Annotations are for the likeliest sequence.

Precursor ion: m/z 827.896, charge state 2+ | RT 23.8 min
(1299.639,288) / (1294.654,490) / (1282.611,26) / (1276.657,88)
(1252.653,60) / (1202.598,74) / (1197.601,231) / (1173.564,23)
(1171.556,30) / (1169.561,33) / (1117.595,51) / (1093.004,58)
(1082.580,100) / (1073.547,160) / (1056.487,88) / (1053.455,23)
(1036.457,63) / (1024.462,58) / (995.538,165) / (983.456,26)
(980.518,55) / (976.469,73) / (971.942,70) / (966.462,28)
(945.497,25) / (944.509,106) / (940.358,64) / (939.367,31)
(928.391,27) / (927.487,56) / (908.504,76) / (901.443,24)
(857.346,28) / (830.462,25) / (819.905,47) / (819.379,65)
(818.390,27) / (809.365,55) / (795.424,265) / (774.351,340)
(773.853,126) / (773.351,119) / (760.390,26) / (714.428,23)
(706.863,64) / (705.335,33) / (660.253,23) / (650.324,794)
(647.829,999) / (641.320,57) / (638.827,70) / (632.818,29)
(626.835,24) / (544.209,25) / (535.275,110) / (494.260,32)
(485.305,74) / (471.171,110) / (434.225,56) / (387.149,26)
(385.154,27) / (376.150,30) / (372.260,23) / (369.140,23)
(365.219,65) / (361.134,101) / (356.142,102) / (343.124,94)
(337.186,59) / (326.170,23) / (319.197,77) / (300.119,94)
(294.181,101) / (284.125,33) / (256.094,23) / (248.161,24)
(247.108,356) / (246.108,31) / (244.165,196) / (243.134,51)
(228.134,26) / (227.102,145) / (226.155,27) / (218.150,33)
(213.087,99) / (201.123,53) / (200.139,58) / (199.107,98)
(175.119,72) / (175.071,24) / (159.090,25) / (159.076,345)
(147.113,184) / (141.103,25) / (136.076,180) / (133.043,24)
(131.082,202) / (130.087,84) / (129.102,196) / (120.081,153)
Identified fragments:
imm F	120.081
y1-H2O	129.102
y1-NH3	130.087
a2	131.082
y1	147.113
b2	159.076
SS internal	175.071
y2-H2O	200.139
y2-NH3	201.123
DP internal	213.087
y2	218.150
b3	246.108
SDP internal	300.119
y3	319.197
b4-H2O	343.124
b4	361.134
PN[+0.9840]SS internal	387.149
y4	434.225
y5	535.275
y12-H2O^2	638.827
y12^2	647.829
b7	660.253
y7	795.424
parent-NH3^2	819.379
y8	908.504
y9	995.538
y10	1082.580
y11	1197.601
y12	1294.654
Call: SASDPN[+0.9840]SSIFLTDTAK (99%)
Modified residues: deamidation on N6
Theoretical neutral mass: 1653.7734 Da
Bonds covered: 13 of 15
Protein: Tryptophan--tRNA ligase, cytoplasmic (WARS1, P23381)
Measured neutral mass: 1653.777 Da

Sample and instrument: Sample species: Homo sapiens. Recorded for this sample: run type: fraction series; strain: Hep3B; material: cells; health: hepatocellular carcinoma; method: Q Exactive, data-dependent LC-MS/MS; fraction: fraction 22. The spectra were recorded with HCD fragmentation.